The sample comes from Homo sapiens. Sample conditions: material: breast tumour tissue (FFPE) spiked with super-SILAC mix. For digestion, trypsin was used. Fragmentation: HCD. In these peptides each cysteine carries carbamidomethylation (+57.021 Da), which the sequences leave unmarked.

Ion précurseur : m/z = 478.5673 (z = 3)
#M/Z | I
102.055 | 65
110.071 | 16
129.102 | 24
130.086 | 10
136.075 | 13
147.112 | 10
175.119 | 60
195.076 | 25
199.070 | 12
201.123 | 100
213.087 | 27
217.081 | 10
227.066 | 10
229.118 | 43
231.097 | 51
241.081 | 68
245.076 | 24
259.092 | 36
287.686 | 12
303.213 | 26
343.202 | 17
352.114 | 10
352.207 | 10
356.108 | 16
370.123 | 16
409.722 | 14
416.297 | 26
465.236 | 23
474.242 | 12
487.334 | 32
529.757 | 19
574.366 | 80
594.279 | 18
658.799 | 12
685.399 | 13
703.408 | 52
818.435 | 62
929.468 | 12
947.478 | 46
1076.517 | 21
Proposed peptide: VEEEEDESALKR (confidence 99%)
Elemental formula: C58H96N16O26
Calculated mass: 1432.6682 Da
Explained intensity: 86%
Bonds covered: 10 of 11
Precursor neutral mass: 1432.680 Da
Residues whose order the peaks leave open: V1-E2
Assignments: [(175.119, "y1"), (303.213, "y2"), (416.297, "y3"), (487.334, "y4"), (574.366, "y5"), (287.686, "y5++"), (703.408, "y6"), (352.207, "y6++"), (818.435, "y7"), (409.722, "y7++"), (947.478, "y8"), (474.242, "y8++"), (1076.517, "y9"), (229.118, "b2"), (685.399, "y6-H2O"), (343.202, "y6-H2O++"), (929.468, "y8-H2O"), (465.236, "y8-H2O++"), (529.757, "y9-H2O++"), (594.279, "y10-H2O++"), (658.799, "y11-H2O++"), (201.123, "a2"), (199.070, "ES-H2O internal"), (217.081, "ES internal"), (227.066, "ED-H2O internal"), (231.097, "EE-CO internal"), (241.081, "EE-H2O internal"), (245.076, "ED internal"), (259.092, "EE internal"), (102.055, "immonium E")]